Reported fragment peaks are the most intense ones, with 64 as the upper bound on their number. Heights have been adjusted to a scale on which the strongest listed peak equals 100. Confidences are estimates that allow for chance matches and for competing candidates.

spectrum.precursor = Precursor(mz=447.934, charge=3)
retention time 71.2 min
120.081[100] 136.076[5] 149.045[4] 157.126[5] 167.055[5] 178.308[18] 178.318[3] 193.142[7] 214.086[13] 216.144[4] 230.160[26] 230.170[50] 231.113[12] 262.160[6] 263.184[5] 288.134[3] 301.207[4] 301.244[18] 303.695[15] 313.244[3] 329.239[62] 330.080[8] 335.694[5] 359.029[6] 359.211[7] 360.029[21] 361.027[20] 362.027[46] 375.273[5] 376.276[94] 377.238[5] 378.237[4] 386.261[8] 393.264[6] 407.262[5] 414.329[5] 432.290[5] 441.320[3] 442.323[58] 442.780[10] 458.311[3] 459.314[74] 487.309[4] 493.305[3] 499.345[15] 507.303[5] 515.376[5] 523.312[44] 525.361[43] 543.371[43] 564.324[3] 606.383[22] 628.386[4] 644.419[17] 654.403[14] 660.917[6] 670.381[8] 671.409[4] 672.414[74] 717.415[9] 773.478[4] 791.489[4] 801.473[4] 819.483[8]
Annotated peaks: 376.276 y1 +K[+229.1629], 523.312 y2 +M[+15.9949], 262.160 y2++, 670.381 y3 +F, 335.694 y3++, 329.239 b1 +[+229.1629]-V, 442.323 b2 +L, 543.371 b3 +T, 672.414 b4 +E, 819.483 b5 +F, 459.314 y2-CH4SO, 230.160 y2-CH4SO++, 606.383 y3-CH4SO, 303.695 y3-CH4SO++, 525.361 b3-H2O, 654.403 b4-H2O, 801.473 b5-H2O, 301.244 a1, 414.329 a2, 515.376 a3, 644.419 a4, 791.489 a5, 120.081 F immonium, 230.170 cleaved tag
Suggested sequence: [+229.1629]-VLTEFM[+15.9949]K[+229.1629]
Match confidence: 99%
Elemental formula: C56[13C]8H106N10[15N]2O16S; Monoisotopic mass: 1340.7780 Da; Share of listed intensity explained: 72%; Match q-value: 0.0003; Residues the ladder does not order: none

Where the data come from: Taxon: Arabidopsis thaliana. Seedlings lysed in urea/SDS buffer, FASP digestion, TMT6 labelling, offline pre-fractionation on Ultimate 3000, nano-LC-MS/MS on Orbitrap Fusion Lumos with EASY-nLC; Proteome Discoverer 2.1 and Scaffold Q+. The protein sample was treated with trypsin for digestion. Mass spectrometer: Orbitrap Fusion Lumos. Fragmentation method: HCD.